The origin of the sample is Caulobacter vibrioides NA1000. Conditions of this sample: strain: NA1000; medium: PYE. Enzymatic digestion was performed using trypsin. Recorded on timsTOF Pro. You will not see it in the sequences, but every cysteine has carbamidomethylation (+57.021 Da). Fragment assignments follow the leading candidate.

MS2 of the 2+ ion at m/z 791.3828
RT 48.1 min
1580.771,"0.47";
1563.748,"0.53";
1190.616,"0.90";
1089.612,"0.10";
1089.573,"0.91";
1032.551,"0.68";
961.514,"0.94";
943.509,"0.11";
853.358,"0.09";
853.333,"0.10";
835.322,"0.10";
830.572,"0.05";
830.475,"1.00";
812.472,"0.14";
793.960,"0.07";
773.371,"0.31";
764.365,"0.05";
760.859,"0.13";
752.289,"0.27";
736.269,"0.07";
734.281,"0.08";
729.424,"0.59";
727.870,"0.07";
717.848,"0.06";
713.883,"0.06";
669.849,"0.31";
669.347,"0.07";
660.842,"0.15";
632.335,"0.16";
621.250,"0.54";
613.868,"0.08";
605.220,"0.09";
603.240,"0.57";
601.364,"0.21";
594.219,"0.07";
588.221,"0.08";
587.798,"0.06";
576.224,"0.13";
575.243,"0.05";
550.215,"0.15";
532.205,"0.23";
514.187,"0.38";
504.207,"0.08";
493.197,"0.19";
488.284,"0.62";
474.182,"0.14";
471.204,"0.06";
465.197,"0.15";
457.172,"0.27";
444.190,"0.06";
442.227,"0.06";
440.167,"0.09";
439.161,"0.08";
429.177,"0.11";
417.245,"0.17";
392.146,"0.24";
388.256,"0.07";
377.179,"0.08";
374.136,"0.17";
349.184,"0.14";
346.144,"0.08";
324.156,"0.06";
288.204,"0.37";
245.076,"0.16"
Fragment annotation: [(288.204, "y2 +LR"), (417.245, "y3 +E"), (488.284, "y4 +A"), (601.364, "y5 +L"), (729.424, "y6 +Q"), (830.475, "y7 +T"), (961.514, "y8 +M"), (1032.551, "y9 +A"), (1089.573, "y10 +G"), (1190.616, "y11 +T"), (669.347, "y12(2+) +F"), (245.076, "b2 +ED"), (392.146, "b3 +F"), (493.197, "b4 +T"), (550.215, "b5 +G"), (621.250, "b6 +A"), (752.289, "b7 +M"), (853.333, "b8 +T"), (812.472, "y7-H2O"), (943.509, "y8-H2O"), (660.842, "y12-NH3(2+)"), (717.848, "y13-H2O(2+)"), (374.136, "b3-H2O"), (532.205, "b5-H2O"), (603.240, "b6-H2O"), (734.281, "b7-H2O"), (835.322, "b8-H2O"), (465.197, "a4"), (377.179, "int FTGA"), (442.227, "int QLAE")]
Top hit: EDFTGAMTQLAELR - 99%
Modifications: none; Chemical formula: C67H108N18O24S; Calculated monoisotopic mass: 1580.7505 Da; Precursor mass error: +0.4 ppm; Intensity explained: 68%; Cleavages seen: 11 of 13; Neutral mass: 1580.751 Da